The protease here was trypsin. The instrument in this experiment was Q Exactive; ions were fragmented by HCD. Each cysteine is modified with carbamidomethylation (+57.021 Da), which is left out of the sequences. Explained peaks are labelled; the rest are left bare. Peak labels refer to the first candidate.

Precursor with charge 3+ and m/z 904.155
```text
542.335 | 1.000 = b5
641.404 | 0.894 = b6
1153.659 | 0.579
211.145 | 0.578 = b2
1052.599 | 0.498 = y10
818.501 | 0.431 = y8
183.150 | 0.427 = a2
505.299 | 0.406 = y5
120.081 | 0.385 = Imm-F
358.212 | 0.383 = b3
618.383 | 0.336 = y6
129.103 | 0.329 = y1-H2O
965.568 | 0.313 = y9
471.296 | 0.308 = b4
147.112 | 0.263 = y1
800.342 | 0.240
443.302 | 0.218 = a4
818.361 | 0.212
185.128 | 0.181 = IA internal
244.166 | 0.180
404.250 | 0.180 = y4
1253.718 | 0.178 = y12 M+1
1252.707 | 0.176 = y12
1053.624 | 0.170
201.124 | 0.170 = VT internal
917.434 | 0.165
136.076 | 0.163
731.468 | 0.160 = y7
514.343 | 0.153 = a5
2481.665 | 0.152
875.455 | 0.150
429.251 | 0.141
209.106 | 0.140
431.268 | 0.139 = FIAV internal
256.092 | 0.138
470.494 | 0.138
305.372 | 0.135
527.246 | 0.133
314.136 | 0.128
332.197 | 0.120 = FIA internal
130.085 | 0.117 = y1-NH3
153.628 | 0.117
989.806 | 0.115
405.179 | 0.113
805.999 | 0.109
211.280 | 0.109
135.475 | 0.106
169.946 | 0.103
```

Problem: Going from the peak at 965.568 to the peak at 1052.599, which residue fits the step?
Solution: The step is 87.031; serine (S) has residue mass 87.032 and matches it.

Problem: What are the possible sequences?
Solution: {"PLFIAVPTTSGTGSEVTSFSIITTGVK": "99%"}

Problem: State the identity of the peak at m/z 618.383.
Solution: mz=618.383; ion=y6; description=the last 6 residues (ITTGVK), charge 1+

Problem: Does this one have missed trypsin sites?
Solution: It has none.

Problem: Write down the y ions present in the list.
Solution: y1, y4, y5, y6, y7, y8, y9, y10 and y12.